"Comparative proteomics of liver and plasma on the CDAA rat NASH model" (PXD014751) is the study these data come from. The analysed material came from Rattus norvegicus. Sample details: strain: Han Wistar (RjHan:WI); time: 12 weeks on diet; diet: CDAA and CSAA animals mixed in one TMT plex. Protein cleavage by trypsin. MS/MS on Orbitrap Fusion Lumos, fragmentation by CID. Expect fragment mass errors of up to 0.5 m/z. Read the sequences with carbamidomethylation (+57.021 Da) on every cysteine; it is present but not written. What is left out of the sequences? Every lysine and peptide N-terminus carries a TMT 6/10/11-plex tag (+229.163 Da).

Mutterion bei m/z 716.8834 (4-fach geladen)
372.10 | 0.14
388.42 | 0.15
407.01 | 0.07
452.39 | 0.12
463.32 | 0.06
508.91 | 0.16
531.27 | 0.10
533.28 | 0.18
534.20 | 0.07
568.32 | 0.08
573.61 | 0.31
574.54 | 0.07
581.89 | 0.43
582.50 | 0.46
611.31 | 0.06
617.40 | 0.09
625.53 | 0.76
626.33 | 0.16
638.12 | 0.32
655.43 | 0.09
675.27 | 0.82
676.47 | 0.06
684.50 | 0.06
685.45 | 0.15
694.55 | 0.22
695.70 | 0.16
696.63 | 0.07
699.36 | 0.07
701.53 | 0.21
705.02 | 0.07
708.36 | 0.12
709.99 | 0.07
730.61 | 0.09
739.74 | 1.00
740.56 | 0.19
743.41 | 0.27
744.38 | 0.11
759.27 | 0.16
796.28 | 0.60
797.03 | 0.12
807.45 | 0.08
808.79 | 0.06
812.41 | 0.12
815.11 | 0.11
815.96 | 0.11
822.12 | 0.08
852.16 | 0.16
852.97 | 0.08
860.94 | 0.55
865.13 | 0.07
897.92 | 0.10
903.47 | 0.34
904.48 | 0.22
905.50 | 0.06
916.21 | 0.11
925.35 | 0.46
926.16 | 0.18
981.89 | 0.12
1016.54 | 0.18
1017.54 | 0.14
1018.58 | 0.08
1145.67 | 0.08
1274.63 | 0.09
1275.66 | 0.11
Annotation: y5 at 611.31 | y8 2+ +PPK at 581.89 | y9 2+ +S at 625.53 | y10 2+ +V at 675.27 | y11 2+ +E at 739.74 | y12 2+ +I at 796.28 | y12 3+ at 531.27 | y13 2+ +E at 860.94 | y14 2+ +E at 925.35 | y14 3+ at 617.40 | y15 2+ +I at 981.89 | y16 3+ +C at 708.36 | y19 3+ +SPL at 807.45 | b3 +TDS at 533.28 | b5 +PL at 743.41 | b6 +C at 903.47 | b7 +I at 1016.54 | b9 +EE at 1274.63 | b10 2+ +I at 694.55 | b11 2+ +E at 759.27 | b12 2+ +V at 808.79 | y11-H2O 2+ at 730.61 | y14-H2O 2+ at 916.21 | b10-H2O 2+ at 685.45 | b8 or y8-NH3 at 1145.67 | b3 M+1 at 534.20 | b5 M+1 at 744.38 | b6 M+1 at 904.48 | b7 M+1 at 1017.54
ID: TDSPLCIEEIEVSPPKAHEVR (99%)
Mods: only the fixed ones
Formula: C119[13C]8H208N30[15N]2O40S
Error: -3.9 ppm
Matched intensity: 63%
Bonds covered: 12 of 20
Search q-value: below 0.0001
Source protein: All-trans-retinol dehydrogenase [NAD(+)] ADH4 (Adh4, Q64563)
Protein positions: 18-38
Organism: Rattus norvegicus
Observed mass: 2863.504 Da
Residues whose order the peaks leave open: T1-D2, P4-L5, P14-K16, A17-R21